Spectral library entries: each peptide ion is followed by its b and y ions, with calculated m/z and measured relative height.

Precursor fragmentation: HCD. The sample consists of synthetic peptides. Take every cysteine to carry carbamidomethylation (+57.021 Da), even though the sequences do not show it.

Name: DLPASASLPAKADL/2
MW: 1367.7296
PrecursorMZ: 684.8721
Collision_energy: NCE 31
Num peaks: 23
132.102 5 y1
229.118 12 b2
247.129 7 y2
318.166 2 y3
326.171 13 b3
397.208 6 b4
446.261 13 y4
484.240 5 b5
517.298 4 y5
555.277 2 b6
561.811 22 b12++
570.817 95 y12++
614.351 100 y6
642.309 4 b7
727.435 16 y7
755.393 3 b8
814.467 22 y8
885.504 14 y9
972.536 28 y10
1043.573 12 y11
1122.615 3 b12
1140.626 15 y12
1237.642 2 b13

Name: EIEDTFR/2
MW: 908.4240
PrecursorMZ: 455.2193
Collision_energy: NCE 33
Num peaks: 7
175.119 37 y1
243.134 4 b2
322.187 23 y2
423.235 59 y3
538.262 63 y4
667.305 100 y5
780.389 3 y6

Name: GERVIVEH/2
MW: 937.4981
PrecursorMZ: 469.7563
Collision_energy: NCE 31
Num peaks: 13
156.077 100 y1
187.071 2 b2
285.119 12 y2
343.172 9 b3
376.724 2 y6++
384.188 4 y3
441.246 1 y7++
442.241 5 b4
497.272 2 y4
555.325 20 b5
596.340 2 y5
654.393 32 b6
783.436 73 b7